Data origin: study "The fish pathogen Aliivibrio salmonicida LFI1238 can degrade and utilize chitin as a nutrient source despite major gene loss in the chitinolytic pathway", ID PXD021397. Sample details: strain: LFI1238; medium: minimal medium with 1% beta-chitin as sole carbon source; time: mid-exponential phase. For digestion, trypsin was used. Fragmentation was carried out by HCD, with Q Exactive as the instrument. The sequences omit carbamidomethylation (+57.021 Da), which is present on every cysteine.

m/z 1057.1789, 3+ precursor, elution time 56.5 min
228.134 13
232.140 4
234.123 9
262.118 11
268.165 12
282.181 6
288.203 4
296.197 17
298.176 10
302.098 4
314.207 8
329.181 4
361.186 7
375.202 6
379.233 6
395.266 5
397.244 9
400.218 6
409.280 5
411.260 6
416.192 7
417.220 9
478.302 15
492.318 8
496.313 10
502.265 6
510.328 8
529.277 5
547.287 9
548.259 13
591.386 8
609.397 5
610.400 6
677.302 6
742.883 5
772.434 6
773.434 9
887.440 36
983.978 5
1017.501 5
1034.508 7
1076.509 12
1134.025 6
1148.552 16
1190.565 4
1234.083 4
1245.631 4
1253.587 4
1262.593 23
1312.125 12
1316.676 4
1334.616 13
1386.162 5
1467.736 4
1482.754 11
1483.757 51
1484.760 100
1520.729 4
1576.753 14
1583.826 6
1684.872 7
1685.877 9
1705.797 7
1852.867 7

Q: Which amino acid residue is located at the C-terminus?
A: It is arginine (R).

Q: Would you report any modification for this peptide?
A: No reportable modification.

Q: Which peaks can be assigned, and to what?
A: {"y2": 232.140, "y4": 417.220, "y5": 548.259, "y6": 677.302, "y8": 887.440, "y9": 1034.508, "y10": 1148.552, "y12": 1334.616, "y15": 1576.753, "y16": 1705.797, "y17": 1852.867, "y20^2": 1076.509, "y21^2": 1134.025, "y23^2": 1234.083, "y24^2": 1262.593, "y25^2": 1312.125, "b4": 400.218, "b5": 547.287, "y24-18^2": 1253.587, "b3-18": 268.165, "b5-18": 529.277, "internal-DGE": 302.098, "internal-TIN": 329.181, "internal-NFV": 361.186, "internal-INF": 375.202}

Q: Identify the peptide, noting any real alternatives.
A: ATINFVGSIDGELFEGGKADNFPLEMGQGR [99%]

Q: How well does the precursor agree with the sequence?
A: The m/z should be 1057.1801 in theory, so the error is -1.2 ppm.

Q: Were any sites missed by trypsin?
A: Missed after K18; count 1.

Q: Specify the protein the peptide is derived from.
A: Trigger factor (tig, B6EHK2), residues 164 to 193.

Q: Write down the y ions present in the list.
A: y2, y4, y5, y6, y8, y9, y10, y12, y15, y16, y17, y20, y21, y23, y24 and y25.